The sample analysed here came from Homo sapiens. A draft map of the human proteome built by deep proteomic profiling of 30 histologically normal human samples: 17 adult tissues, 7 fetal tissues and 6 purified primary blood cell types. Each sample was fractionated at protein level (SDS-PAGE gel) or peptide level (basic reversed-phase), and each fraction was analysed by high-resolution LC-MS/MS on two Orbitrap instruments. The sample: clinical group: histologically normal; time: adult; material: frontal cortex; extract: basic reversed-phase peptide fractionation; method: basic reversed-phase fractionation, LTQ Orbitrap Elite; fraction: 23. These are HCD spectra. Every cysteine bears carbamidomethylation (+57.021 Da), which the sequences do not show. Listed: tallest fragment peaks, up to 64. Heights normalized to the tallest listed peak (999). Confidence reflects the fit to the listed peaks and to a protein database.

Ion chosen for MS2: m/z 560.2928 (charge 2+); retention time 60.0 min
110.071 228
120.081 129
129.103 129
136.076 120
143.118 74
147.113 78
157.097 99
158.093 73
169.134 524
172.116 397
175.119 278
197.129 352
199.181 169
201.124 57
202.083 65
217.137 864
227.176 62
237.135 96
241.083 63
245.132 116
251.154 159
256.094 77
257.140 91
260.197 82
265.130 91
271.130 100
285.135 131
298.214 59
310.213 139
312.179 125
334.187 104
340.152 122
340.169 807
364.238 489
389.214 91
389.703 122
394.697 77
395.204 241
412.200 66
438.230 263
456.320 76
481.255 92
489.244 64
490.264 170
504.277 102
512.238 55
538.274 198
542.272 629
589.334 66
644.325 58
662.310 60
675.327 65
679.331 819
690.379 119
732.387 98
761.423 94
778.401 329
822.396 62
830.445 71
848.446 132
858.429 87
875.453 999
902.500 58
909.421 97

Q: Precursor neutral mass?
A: Mass (neutral) 1118.571 Da, computed as (m/z − 1.00728) × 2.

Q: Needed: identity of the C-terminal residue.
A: R, arginine.

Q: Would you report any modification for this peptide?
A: Negative.

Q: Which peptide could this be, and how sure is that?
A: MLPVHFYGR
Estimated probability: 99%

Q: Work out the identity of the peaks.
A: 875.453 [y7], 217.137 [a2], 679.331 [y5], 340.169 [y5²⁺], 542.272 [y4], 169.134 [int. PV-CO], 197.129 [int. PV], 778.401 [y6], 175.119 [y1], 438.230 [y7²⁺], 395.204 [y3], 110.071 [immonium H], 310.213 [int. LPV], 285.135 [int. HF], 120.081 [immonium F], 389.703 [y6²⁺], 136.076 [immonium Y], 245.132 [b2], 334.187 [int. PVH], 237.135 [int. VH], 481.255 [int. PVHF], 257.140 [int. HF-CO], 858.429 [y7-NH3], 158.093 [y1-NH3], 662.310 [y5-NH3]